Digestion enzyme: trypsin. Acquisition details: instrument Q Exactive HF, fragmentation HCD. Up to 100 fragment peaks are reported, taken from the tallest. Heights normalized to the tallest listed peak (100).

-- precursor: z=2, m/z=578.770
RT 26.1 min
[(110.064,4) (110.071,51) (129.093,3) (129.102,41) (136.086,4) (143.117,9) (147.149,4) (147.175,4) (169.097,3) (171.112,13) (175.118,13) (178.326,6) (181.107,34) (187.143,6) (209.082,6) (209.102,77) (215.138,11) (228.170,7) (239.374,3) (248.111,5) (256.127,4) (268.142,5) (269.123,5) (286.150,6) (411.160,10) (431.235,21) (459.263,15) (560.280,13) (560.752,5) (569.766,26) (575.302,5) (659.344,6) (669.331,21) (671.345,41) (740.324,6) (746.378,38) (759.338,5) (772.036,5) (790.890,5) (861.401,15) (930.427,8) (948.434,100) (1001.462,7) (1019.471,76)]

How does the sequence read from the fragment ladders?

In neutral form, the 2+ precursor at m/z 578.770 has a mass of 1155.525 Da.

y ladder as read from the C-terminus, with water plus a proton (19.018) as the base:
y1 175.118: +156.100 = R
y? 431.235: +256.117 = maybe Q + Q
y? 560.280: +129.045 = E
y? 659.344: +99.064 = V
y? 746.378: +87.034 = S
y? 861.401: +115.023 = D
y? 948.434: +87.033 = S
y? 1019.471: +71.037 = A
From the last y ion up to MH+: 137.06 = H

b ions in order from the N-terminus, measured from a proton (1.007):
b2 209.102: +208.095 = a gap that could be A + H
b4 411.160: +202.058 = a gap that could be A + M, or C + V, or D + S

So far the sequence reads HASDSVE[256.117]R, with masses in place of the unread parts.

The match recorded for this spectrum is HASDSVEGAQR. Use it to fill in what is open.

256.117 Da is GAQ, whose residues add up to 256.117.
Whole peptide: calculated 1155.527 Da, measured 1155.525.

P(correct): 99%
Peak annotations:
948.434: y9
209.102: b2
1019.471: y10
110.071: imm. H
746.378: y7
181.107: a2
569.766: prec-H2O++
431.235: y4
861.401: y8
560.280: y5
175.118: y1
411.160: b4
930.427: y9-H2O
1001.462: y10-H2O
659.344: y6
286.150: y2-NH3
268.142: a3